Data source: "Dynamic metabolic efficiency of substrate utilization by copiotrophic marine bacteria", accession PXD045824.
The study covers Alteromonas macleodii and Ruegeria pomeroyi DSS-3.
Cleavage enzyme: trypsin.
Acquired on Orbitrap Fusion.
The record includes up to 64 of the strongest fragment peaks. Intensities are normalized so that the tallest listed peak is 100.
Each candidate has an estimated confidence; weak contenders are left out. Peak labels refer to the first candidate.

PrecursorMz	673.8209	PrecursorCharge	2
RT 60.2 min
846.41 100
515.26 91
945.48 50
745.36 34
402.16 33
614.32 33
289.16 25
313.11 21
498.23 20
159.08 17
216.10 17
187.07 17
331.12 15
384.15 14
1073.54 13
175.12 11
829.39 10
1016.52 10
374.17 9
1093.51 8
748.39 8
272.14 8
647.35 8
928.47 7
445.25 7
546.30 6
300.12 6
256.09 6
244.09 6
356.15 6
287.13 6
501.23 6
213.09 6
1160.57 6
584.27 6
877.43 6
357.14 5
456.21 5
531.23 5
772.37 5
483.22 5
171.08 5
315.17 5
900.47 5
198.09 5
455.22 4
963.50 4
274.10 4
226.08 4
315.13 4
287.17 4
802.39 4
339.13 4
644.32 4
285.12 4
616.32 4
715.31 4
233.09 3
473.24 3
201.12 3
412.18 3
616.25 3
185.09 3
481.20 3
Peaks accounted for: a2 at 159.08, y1 at 175.12, b2 at 187.07, int. ASG-H2O at 198.09, int. VT at 201.12, int. ASG at 216.10, int. EN-H2O at 226.08, int. TM at 233.09, int. EN at 244.09, b3-H2O at 256.09, y2-NH3 at 272.14, b3 at 274.10, int. ASGA at 287.13, y2 at 289.16, b4-H2O at 313.11, int. SGAV at 315.17, b4 at 331.12, a5 at 374.17, b5-H2O at 384.15, b5 at 402.16, a6 at 473.24, b6-H2O at 483.22, y4-NH3 at 498.23, b6 at 501.23, y4 at 515.26, b7-H2O at 584.27, y5 at 614.32, b8-H2O at 715.31, y6 at 745.36, y7 at 846.41, y8 at 945.48, y9 at 1016.52, y10 at 1073.54, y11 at 1160.57
Potential peptides:
1. DASGAVTMVPENR	0.99
Modified residues: none | Elemental formula: C54H91N17O21S | Calculated mass: 1345.6296 Da | Precursor error: -1.8 ppm | Matched intensity: 79% | Bonds covered: 10 of 12 | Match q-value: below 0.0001 | Source protein: Polyamine ABC transporter, permease protein (SPO3474, Q5LMT8) | Protein's organism: Ruegeria pomeroyi | Precursor neutral mass: 1345.627 Da